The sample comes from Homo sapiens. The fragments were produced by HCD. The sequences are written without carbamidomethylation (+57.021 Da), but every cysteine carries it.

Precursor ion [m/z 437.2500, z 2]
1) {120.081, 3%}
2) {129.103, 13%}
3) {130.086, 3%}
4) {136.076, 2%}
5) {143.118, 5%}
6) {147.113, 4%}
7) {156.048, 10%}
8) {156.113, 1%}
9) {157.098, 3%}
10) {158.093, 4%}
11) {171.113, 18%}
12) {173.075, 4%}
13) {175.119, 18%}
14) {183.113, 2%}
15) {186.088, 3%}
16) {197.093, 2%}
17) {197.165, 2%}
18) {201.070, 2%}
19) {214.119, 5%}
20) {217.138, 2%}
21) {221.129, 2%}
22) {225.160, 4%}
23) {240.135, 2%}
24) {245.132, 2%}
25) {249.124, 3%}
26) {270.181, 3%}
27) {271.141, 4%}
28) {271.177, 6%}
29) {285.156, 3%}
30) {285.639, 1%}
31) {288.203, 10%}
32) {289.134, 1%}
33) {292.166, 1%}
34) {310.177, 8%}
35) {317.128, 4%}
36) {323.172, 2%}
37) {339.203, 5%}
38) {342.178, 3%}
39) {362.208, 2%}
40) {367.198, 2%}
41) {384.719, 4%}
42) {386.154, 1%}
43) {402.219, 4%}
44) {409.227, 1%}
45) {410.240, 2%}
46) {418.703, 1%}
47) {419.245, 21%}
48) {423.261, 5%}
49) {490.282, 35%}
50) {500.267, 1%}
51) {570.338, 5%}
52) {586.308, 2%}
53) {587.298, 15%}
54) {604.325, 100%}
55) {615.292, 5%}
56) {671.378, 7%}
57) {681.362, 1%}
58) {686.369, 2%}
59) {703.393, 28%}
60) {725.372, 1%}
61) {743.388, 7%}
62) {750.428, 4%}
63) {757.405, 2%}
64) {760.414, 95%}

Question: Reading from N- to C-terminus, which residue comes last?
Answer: Arginine (R)

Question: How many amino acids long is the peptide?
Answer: Length: 8 residues.

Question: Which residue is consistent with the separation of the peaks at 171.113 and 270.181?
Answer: Gap: 99.068 | Match: valine (V) | Residue mass: 99.068

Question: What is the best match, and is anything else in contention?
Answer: LGVNAMLR
Estimated probability: 0.90
Runners-up: n/a

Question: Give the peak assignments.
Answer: 129.103 internal GV-CO, 143.118 a2, 157.098 internal GV, 158.093 y1-NH3, 171.113 b2, 175.119 y1, 186.088 internal NA, 214.119 internal VN, 217.138 internal ML-CO, 245.132 internal ML, 270.181 b3, 271.141 internal GVN, 271.177 y2-NH3, 285.156 internal VNA, 288.203 y2, 317.128 internal NAM, 342.178 internal GVNA, 367.198 b4-NH3, 402.219 y3-NH3, 419.245 y3, 490.282 y4, 586.308 b6, 587.298 y5-NH3, 604.325 y5, 686.369 y6-NH3, 703.393 y6, 743.388 y7-NH3, 760.414 y7

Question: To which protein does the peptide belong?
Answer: Cellular retinoic acid-binding protein 1 (CRABP1, P29762), residues 23 to 30.

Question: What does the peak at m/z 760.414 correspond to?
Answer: Peak m/z 760.414 -> y7: the last 7 residues (GVNAMLR), charge 1+.

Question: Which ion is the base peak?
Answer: m/z 604.325 represents y5, namely the last 5 residues (NAMLR), charge 1+.

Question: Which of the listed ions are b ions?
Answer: b2, b3 and b6.